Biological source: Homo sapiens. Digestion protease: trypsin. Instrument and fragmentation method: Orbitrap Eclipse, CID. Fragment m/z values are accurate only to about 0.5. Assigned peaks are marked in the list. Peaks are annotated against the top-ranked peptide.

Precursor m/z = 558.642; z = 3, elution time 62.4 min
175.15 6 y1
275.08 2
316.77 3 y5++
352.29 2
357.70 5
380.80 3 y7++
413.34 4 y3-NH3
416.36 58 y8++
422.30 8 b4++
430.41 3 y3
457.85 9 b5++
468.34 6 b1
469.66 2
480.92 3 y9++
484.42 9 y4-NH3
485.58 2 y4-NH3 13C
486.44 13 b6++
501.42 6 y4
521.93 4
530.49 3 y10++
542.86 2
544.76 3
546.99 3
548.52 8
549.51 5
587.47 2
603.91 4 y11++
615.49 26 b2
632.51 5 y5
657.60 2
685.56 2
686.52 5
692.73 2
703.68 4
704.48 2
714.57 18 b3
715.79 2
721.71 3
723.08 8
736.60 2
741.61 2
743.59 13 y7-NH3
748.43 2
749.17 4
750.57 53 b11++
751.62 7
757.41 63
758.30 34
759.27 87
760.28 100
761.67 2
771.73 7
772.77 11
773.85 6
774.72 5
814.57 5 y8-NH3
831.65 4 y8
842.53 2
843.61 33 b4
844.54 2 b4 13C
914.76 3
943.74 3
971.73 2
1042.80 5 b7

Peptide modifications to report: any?
Yes. To report: a TMTpro tag on the N-terminus.

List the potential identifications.
  [TMTpro]-YFVEAGAMAVRR: 99%

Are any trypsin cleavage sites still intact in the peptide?
1 found, after R11.